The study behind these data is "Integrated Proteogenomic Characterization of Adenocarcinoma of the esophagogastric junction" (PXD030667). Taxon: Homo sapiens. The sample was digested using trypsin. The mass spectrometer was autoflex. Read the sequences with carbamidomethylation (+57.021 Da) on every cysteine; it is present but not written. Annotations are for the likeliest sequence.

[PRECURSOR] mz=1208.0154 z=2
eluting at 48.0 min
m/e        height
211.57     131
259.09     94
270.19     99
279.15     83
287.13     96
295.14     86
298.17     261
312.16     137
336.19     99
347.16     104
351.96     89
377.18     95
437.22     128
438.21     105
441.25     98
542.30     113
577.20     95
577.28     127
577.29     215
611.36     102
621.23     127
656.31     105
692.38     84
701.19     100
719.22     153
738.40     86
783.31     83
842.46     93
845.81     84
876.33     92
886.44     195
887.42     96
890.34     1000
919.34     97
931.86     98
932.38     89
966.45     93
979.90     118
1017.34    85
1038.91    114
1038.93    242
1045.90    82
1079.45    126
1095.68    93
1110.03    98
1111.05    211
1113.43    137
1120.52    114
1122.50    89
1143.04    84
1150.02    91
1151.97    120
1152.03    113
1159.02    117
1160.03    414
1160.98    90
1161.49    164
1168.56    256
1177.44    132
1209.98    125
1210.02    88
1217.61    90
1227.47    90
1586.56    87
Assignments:
577.29: y5+
886.44: y8+
719.22: b5+
1177.44: b9+
621.23: b5-H3PO4+
1079.45: b9-H3PO4+
1159.02: precursor-H3PO4++
270.19: b2+
377.18: y3+
Likeliest peptide: RLS(+79.97)DS(+79.97)PVFDAPPSPPDSLSDR
Reliability: 90%
Chemical formula: C97H153N27O41P2
Monoisotopic mass: 2414.0193 Da
Error: -1.2 ppm
Backbone bonds with an ion: 6 of 20
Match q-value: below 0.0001
Species: Homo sapiens
Residues whose order the peaks leave open: R1-L2, S3-S5, P6-D9, A10-S13, P14-D16, S17-L18, S19-R21